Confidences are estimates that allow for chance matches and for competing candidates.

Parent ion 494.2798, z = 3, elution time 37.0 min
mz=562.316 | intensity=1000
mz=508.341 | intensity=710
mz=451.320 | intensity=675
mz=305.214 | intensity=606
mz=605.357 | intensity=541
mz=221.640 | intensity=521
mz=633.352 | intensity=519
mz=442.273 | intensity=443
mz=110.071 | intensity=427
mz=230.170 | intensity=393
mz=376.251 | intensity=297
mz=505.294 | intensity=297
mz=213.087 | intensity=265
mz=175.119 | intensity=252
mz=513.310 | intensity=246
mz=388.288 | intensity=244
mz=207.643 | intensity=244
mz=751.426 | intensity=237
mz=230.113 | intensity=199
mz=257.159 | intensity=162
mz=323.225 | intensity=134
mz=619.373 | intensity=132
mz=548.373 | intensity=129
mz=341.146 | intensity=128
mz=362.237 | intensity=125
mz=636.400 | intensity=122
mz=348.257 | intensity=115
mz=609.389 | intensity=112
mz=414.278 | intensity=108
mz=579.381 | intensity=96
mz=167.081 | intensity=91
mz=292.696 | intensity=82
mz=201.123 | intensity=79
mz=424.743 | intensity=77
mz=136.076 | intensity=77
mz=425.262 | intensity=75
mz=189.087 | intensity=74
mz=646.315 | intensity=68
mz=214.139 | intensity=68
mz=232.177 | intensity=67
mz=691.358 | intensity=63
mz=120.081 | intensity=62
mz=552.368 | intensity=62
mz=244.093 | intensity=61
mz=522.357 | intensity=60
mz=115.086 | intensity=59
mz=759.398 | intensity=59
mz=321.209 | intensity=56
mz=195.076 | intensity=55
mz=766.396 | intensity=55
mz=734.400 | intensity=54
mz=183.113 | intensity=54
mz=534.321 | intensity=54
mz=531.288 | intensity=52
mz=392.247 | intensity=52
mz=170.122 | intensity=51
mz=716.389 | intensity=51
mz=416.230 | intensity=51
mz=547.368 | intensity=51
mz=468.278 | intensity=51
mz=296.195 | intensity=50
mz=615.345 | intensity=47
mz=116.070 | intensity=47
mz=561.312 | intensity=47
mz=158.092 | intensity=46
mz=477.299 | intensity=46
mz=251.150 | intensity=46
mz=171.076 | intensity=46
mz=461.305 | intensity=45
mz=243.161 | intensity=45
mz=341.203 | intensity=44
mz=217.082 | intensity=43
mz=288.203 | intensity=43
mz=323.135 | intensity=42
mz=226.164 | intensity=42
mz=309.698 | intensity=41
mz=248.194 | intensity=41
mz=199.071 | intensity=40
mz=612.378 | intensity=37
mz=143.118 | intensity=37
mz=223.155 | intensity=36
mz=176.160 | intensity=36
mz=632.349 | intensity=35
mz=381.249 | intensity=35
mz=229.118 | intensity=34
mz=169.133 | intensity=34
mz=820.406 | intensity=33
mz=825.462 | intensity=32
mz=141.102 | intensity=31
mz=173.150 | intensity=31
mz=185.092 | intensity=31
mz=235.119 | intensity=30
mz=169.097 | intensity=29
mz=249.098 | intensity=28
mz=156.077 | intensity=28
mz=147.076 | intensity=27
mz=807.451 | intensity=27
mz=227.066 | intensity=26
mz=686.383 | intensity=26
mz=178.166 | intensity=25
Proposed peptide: (tmtpro)-AEGAPN(deam)QGK(tmtpro) 99%
Mods: a TMTpro tag on the N-terminus, deamidation on N6 and a TMTpro tag on K9
Elemental formula: C51[13C]14H107N13[15N]4O21
Monoisotopic mass: 1479.8179 Da
Share of listed intensity explained: 45%
Bonds covered: 8 of 8
Protein match: Ribosome-binding protein 1 (Rrbp1, Q99PL5)
Taxon: Mus musculus
Stretches of unproven order: none
Ions assigned: 226.164 = y(1)²⁺ | 305.214 = cleaved tag | 341.146 = internal PN(deam)Q | 348.257 = a(1) | 376.251 = b(1) | 416.230 = y(5)-NH3²⁺ | 424.743 = y(5)²⁺ | 451.320 = y(1) | 477.299 = a(2) | 505.294 = b(2) | 508.341 = y(2) | 534.321 = a(3) | 562.316 = b(3) | 605.357 = a(4) | 615.345 = b(4)-H2O | 619.373 = y(3)-NH3 | 633.352 = b(4) | 636.400 = y(3) | 734.400 = y(4)-NH3 | 751.426 = y(4)

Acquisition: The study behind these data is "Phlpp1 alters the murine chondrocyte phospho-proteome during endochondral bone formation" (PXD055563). Organism: Mus musculus. Conditions of this sample: material: chondrocytes; extract: total protein (unenriched); fraction: 07. Digest: trypsin. Which instrument? Orbitrap Fusion Lumos.